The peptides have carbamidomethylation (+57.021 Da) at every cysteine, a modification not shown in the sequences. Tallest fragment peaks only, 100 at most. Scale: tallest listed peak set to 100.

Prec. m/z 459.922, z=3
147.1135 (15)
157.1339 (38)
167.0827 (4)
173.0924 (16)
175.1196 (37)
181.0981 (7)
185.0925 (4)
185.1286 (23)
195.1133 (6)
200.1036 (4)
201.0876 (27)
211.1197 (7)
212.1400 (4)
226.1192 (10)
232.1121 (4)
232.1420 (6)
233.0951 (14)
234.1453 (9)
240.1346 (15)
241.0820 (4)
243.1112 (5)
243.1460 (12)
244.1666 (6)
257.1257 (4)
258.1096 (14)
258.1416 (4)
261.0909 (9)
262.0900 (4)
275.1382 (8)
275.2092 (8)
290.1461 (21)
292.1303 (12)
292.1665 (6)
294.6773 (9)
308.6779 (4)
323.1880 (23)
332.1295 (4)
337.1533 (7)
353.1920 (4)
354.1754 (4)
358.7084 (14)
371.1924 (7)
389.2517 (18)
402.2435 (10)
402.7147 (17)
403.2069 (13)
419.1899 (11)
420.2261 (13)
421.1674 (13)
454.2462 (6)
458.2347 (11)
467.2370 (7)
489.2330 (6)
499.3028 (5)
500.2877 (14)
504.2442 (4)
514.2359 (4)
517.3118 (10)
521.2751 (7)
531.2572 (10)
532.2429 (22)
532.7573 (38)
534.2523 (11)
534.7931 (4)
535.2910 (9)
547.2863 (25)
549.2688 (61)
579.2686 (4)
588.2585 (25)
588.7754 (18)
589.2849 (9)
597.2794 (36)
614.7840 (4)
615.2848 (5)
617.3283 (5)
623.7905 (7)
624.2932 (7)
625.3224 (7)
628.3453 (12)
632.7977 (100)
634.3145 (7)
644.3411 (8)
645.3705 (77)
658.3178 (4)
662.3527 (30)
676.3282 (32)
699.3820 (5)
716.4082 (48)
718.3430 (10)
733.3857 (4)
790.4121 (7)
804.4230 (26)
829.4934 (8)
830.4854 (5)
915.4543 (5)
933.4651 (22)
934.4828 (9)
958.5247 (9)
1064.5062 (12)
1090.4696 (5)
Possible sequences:
* KYQELAGAQNKK, probability 0.99
Chemical formula: C60H100N18O19
Monoisotopic mass: 1376.7412 Da
Share of listed intensity explained: 35%
Order taken from the database: K1-Y2
Peak labels: 147.1135 (y1) | 200.1036 (internal AGA) | 257.1257 (internal GAQ) | 275.1382 (b4^2+) | 275.2092 (y2) | 292.1665 (b2) | 294.6773 (y5^2+) | 323.1880 (y6^2+) | 358.7084 (y7^2+) | 371.1924 (internal QEL) | 389.2517 (y3) | 420.2261 (b3) | 454.2462 (p-NH3^3+) | 499.3028 (y4-H2O) | 500.2877 (y4-NH3) | 517.3118 (y4) | 521.2751 (a4) | 531.2572 (b4-H2O) | 532.2429 (b4-NH3) | 534.7931 (y10-H2O^2+) | 535.2910 (y10-NH3^2+) | 549.2688 (b4) | 628.3453 (y6-NH3) | 644.3411 (b5-H2O) | 645.3705 (y6) | 662.3527 (b5) | 699.3820 (y7-NH3) | 716.4082 (y7) | 733.3857 (b6) | 790.4121 (b7) | 829.4934 (y8)
Probably co-isolated: IAEMEKEKEDR (3+, m/z 459.90): 175.1196 (y1) | 185.1286 (b2) | 290.1461 (y2) | 419.1899 (y3) | 547.2863 (y4) | 676.3282 (y5) | 804.4230 (y6) | 933.4651 (y7) | 1064.5062 (y8)

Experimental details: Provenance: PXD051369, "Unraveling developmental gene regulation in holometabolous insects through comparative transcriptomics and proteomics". The analysed material came from Bombyx mori. Sample conditions: material: whole animal; time: pupa, day 3 post-pupation; stage: pupa. Digestion enzyme: trypsin. Mass spectrometer Orbitrap Exploris 480, fragmentation HCD.